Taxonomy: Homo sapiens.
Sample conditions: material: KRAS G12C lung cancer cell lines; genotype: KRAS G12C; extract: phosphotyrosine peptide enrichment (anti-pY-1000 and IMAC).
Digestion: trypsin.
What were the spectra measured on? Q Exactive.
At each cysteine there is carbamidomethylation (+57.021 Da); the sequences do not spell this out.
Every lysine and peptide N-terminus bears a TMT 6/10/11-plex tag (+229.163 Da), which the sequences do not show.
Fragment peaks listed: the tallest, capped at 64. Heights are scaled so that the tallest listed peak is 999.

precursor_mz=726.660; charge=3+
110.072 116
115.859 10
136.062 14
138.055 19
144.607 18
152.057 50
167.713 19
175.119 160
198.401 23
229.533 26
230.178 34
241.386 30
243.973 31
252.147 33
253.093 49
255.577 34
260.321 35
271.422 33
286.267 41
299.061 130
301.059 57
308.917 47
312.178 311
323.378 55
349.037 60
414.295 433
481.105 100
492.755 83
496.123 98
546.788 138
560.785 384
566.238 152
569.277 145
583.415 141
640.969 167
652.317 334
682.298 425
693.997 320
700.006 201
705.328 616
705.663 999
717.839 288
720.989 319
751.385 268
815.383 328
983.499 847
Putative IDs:
#1 ALPQNDDHY[Phospho]VM[Oxidation]QEHR (firm)
PTMs: phosphorylation on Y9 and oxidation on M11; Molecular formula: C86[13C]4H138N26[15N]O32PS; Theoretical neutral mass: 2176.9564 Da; Cleavages seen: 7 of 14; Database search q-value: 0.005; Source protein: Activated CDC42 kinase 1 (TNK2, Q07912); Position in protein: 276-290; Taxon: Homo sapiens; Residues whose order the peaks leave open: A1-L2, P3-D7, V10-M11, Q12-E13
Assigned peaks: imm(H) at 110.072 | y1 at 175.119 | int DH at 253.093 | y2 at 312.178 | b2 at 414.295 | int DHY[Phospho] at 496.123 | b8++ at 560.785 | y4 at 569.277 | y5-CH4SO at 652.317 | b9++ at 682.298 | prec-H3PO4+++ at 693.997 | prec-CH4SO+++ at 705.328 | prec-CH4SO+++ iso1 at 705.663 | prec-NH3+++ at 720.989 | y6-CH4SO at 751.385 | y6 at 815.383 | b7 at 983.499